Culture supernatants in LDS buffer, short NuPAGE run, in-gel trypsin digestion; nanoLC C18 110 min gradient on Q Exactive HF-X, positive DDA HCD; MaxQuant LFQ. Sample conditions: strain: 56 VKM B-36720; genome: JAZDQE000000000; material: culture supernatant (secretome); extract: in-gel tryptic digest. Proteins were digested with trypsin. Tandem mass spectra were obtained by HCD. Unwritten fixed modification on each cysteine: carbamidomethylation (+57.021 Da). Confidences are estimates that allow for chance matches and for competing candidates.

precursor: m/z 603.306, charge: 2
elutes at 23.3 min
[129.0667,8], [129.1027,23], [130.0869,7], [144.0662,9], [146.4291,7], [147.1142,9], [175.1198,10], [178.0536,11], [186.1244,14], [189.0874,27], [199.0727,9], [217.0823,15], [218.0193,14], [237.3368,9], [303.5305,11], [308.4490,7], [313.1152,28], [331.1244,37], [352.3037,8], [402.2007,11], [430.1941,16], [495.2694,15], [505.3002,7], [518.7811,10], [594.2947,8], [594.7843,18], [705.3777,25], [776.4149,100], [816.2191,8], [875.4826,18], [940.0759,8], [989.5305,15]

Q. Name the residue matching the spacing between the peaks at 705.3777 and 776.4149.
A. A residue mass of 71.0371, that of alanine (A), matches the observed gap of 71.0372.

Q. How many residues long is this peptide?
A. A total of 11 residues.

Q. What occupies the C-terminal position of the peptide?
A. Lysine, i.e. K.

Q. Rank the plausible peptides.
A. DTNVAEATKEK, probability 0.99

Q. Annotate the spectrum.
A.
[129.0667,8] none, [129.1027,23] y1-H2O, [130.0869,7] y1-NH3, [144.0662,9] none, [146.4291,7] none, [147.1142,9] y1, [175.1198,10] none, [178.0536,11] none, [186.1244,14] none, [189.0874,27] a2, [199.0727,9] b2-H2O, [217.0823,15] b2, [218.0193,14] none, [237.3368,9] none, [303.5305,11] none, [308.4490,7] none, [313.1152,28] b3-H2O, [331.1244,37] b3, [352.3037,8] none, [402.2007,11] a4, [430.1941,16] b4, [495.2694,15] y9++, [505.3002,7] y4, [518.7811,10] none, [594.2947,8] prec-H2O++, [594.7843,18] prec-NH3++, [705.3777,25] y6, [776.4149,100] y7, [816.2191,8] none, [875.4826,18] y8, [940.0759,8] none, [989.5305,15] y9

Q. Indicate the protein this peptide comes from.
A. Flotillin family protein (KB449_15910, A0ABT6TI35, Cohnella hashimotonis), residues 243 to 253.

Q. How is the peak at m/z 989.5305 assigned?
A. You are looking at y9 at m/z 989.5305, which corresponds to the last 9 residues (NVAEATKEK), charge 1+.

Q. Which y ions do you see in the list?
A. y1, y4, y6, y7, y8 and y9.

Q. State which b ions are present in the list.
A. b2, b3 and b4.